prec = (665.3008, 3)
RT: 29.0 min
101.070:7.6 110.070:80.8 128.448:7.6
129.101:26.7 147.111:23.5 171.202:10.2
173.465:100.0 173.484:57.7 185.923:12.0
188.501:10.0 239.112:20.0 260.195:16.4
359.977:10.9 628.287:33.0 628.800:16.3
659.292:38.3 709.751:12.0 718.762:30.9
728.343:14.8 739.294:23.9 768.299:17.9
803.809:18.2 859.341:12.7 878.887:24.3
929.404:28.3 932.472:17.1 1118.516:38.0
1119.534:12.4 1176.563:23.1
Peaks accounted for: 147.111 -> y1; 260.195 -> y2; 932.472 -> y9; 1118.516 -> y11; 628.287 -> y12 2+; 239.112 -> b2; 739.294 -> b7; 718.762 -> b14 2+; 768.299 -> b15 2+; 803.809 -> b16 2+; 129.101 -> y1-H2O; 709.751 -> b14-H2O 2+; 659.292 -> p-H2O 3+; 101.070 -> Imm-Q; 110.070 -> Imm-H
Candidate: HTDADAQHGEGSDDVAQLK - very high, 99%
Elemental formula: C80H124N26O34; Matched intensity: 54%; Backbone bonds with an ion: 9 of 18; From protein: Thymocyte nuclear protein 1 (ROHU_005153, A0A498LMI2); Organism: Labeo rohita; Neutral mass: 1992.881 Da; Order not shown by the fragments: H1-T2, D3-Q7, G9-E10, G11-D14

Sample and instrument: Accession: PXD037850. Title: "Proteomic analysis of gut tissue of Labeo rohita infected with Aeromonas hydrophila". Taxon: Labeo rohita. Experimental condition: material: intestine tissue; treatment: vehicle (PBS injection); time: 48 hours post infection. Cleaved with trypsin. Spectra were acquired by HCD fragmentation; the instrument was Orbitrap Fusion.